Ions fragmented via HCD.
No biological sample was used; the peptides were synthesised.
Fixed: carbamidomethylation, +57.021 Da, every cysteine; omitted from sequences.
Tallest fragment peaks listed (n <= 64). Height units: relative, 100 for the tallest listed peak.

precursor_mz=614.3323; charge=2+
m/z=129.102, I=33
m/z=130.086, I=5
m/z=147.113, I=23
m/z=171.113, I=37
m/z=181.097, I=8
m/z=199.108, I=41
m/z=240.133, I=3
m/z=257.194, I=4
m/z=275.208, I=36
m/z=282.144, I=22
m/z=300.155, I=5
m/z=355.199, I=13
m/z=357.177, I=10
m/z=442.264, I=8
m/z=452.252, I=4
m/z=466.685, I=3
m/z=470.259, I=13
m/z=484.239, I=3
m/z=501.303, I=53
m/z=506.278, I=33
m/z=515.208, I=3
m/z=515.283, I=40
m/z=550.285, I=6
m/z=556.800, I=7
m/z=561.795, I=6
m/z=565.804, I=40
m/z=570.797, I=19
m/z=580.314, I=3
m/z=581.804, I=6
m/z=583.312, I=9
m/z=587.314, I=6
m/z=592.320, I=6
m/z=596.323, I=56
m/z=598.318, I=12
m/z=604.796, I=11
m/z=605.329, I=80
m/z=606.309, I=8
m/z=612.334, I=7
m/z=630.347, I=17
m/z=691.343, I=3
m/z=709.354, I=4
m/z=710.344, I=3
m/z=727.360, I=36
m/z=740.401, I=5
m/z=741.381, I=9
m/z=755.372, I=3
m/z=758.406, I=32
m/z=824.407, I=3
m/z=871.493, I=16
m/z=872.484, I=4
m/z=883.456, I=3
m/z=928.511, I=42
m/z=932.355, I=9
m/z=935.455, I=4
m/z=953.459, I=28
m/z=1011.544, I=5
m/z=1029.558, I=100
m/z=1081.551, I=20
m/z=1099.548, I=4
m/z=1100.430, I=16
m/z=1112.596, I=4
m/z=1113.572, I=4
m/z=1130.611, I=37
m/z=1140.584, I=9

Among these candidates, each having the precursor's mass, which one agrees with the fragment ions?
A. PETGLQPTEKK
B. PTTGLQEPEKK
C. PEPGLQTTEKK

B, namely PTTGLQEPEKK. Count the b and y ions that match: 7 for A, 20 for B and 7 for C.

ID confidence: 99%
Peaks accounted for:
y1-H2O	129.102
y1-NH3	130.086
y1	147.113
a2	171.113
b2-H2O	181.097
b2	199.108
y2	275.208
b3-H2O	282.144
b3	300.155
int PEK	355.199
b4	357.177
a5	442.264
b5-H2O	452.252
b5	470.259
int EPEK	484.239
y4	501.303
y9-H2O^2	506.278
y9^2	515.283
y10-H2O^2	556.800
y10^2	565.804
b6-H2O	580.314
b6	598.318
parent-H2O^2	605.329
y5-H2O	612.334
y5	630.347
b7-H2O	709.354
b7	727.360
y6-H2O	740.401
y6-NH3	741.381
y6	758.406
b8	824.407
y7	871.493
y8	928.511
b9-H2O	935.455
b9	953.459
y9-H2O	1011.544
y9	1029.558
b10	1081.551
y10-H2O	1112.596
y10-NH3	1113.572
y10	1130.611